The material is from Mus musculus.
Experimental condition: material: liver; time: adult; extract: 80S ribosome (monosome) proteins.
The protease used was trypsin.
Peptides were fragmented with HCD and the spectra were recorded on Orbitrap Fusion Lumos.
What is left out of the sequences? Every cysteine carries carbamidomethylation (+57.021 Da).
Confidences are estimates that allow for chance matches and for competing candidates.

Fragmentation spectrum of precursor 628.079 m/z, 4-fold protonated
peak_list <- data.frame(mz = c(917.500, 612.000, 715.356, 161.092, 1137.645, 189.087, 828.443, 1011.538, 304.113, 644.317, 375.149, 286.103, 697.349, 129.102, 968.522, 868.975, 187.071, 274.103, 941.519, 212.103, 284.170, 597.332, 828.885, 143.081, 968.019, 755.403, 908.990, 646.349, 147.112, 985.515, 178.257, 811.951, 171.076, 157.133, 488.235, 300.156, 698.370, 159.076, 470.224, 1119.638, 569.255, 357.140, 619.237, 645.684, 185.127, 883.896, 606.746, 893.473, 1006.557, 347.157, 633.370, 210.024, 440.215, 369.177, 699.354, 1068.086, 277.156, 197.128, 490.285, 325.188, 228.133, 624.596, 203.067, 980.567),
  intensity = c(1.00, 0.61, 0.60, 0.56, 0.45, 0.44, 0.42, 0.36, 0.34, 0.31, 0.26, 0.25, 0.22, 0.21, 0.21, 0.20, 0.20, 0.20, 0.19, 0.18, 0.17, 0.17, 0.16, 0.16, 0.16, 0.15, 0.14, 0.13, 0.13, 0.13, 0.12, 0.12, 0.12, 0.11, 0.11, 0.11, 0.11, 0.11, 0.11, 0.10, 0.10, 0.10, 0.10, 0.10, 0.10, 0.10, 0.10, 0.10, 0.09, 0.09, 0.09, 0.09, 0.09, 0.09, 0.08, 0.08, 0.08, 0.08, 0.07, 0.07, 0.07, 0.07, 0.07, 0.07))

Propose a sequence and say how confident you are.
* TSDALSTPNLDEKPVIIASCLHK, probability 0.99

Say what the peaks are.
917.500 y16 2+; 612.000 y16 3+; 715.356 y6; 161.092 a2; 1137.645 y10; 189.087 b2; 828.443 y7; 1011.538 y18 2+; 304.113 b3; 644.317 y5; 375.149 b4; 286.103 b3-H2O; 697.349 y6-H2O; 129.102 y1-H2O; 968.522 y17 2+ 13C; 868.975 y15 2+; 187.071 int(DA); 274.103 int(SDA); 941.519 y8; 212.103 int(PN); 284.170 y2; 968.019 y17 2+; 755.403 y13 2+; 908.990 y16-NH3 2+; 147.112 y1; 811.951 y14 2+; 171.076 b2-H2O; 157.133 int(AL-CO); 488.235 b5; 300.156 int(DAL); 159.076 int(AS); 470.224 b5-H2O; 1119.638 y10-H2O; 569.255 int(PNLDE); 357.140 b4-H2O; 645.684 y17 3+; 185.127 int(AL); 347.157 a4; 633.370 y11 2+; 440.215 int(PNLD); 1068.086 y19 2+; 197.128 int(PV); 325.188 int(PNL); 228.133 int(NL); 203.067 int(SD)

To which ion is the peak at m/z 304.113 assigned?
For m/z 304.113, the assignment is b3: the first 3 residues (TSD), charge 1+.

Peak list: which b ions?
b2, b3, b4 and b5.

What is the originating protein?
ATP-binding cassette sub-family A member 6 (Abca6, Q8K441), residues 1262 to 1284.

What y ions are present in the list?
y1, y2, y5, y6, y7, y8, y10, y11, y13, y14, y15, y16, y17, y18 and y19.